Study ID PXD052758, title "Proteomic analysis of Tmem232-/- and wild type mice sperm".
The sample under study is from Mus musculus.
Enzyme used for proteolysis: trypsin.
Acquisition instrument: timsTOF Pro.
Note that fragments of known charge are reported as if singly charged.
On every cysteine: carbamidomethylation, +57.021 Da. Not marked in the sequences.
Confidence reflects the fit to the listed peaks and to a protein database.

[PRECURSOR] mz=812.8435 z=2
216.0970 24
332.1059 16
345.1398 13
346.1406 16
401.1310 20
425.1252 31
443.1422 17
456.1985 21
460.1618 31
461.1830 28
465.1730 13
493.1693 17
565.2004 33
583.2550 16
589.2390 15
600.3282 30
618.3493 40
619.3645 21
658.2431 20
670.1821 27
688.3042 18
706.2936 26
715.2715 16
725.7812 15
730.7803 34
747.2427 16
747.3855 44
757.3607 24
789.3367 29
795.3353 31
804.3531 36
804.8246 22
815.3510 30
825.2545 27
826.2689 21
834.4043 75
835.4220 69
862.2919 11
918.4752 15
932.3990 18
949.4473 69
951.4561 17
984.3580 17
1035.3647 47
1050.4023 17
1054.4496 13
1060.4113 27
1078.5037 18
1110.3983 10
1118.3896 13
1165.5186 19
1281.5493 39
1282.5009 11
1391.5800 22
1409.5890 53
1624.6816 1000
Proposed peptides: {"SQEDSEDSEEKDVK": "99%"}
Chemical formula: C63H101N17O33 | Error: -1.4 ppm | Intensity explained: 63% | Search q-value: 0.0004 | Protein: Nuclear ubiquitous casein and cyclin-dependent kinase substrate 1 (Nucks1, Q80XU3) | Location: 54-67 | Order not shown by the fragments: S1-Q2, E10-K14
Identified fragments:
618.3493  y5
747.3855  y6 +E
834.4043  y7 +S
949.4473  y8 +D
1078.5037  y9 +E
1165.5186  y10 +S
583.2550  y10^2+
1409.5890  y12 +ED
216.0970  b2 +SQ
345.1398  b3 +E
460.1618  b4 +D
600.3282  y5-H2O
1391.5800  y12-H2O
443.1422  b4-NH3
1118.3896  b10-H2O
730.7803  b13-H2O^2+
1624.6816  parent
332.1059  internal EDS